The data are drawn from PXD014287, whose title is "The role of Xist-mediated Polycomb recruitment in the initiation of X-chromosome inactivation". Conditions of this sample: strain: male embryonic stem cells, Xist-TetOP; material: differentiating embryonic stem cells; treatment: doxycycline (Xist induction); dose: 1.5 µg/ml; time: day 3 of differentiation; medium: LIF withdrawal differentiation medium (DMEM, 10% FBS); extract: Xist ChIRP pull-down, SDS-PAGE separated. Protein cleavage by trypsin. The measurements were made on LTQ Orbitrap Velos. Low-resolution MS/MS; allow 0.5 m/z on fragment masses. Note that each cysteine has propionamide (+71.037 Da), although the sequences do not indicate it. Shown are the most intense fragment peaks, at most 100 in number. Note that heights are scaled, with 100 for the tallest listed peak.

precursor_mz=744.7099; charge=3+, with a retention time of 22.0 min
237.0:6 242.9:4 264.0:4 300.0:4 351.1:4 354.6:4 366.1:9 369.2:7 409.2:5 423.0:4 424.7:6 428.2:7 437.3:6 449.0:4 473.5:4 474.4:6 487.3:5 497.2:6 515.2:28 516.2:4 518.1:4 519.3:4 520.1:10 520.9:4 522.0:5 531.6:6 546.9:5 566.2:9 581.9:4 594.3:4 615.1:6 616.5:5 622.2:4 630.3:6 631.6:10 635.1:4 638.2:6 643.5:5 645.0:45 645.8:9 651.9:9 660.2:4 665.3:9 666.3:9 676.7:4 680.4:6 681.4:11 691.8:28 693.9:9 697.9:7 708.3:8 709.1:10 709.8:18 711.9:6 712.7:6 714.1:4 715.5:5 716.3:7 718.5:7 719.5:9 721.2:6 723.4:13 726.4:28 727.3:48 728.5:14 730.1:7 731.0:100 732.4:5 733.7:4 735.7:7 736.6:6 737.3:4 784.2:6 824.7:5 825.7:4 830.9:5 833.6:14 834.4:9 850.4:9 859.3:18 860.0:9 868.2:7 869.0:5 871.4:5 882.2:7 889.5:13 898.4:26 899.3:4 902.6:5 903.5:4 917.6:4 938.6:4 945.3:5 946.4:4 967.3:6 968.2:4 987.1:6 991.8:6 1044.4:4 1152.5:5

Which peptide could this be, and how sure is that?
1. SLVHEVGKPPQDVTDDSPPSK 99%

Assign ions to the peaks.
b3 = 300.0, y4 = 428.2, b4 = 437.3, y5 = 515.2, y5 iso1 = 516.2, b5 = 566.2, y6 = 630.3, b6 = 665.3, y13^2 = 691.8, b13^2 = 693.9, y7-H2O = 727.3, y7-H2O iso1 = 728.5, y16^2 = 834.4, b8 = 850.4, b16^2 = 859.3, y17-H2O^2 = 889.5, y17^2 = 898.4, y9 = 945.3, b10 = 1044.4

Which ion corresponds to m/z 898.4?
The annotation at m/z 898.4 is y17^2, which stands for the last 17 residues (EVGKPPQDVTDDSPPSK), charge 2+.

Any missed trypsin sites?
No.

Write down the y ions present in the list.
y4, y5, y6, y9, y13, y16 and y17.

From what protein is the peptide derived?
Msx2-interacting protein (Spen, Q62504), residues 1221 to 1241.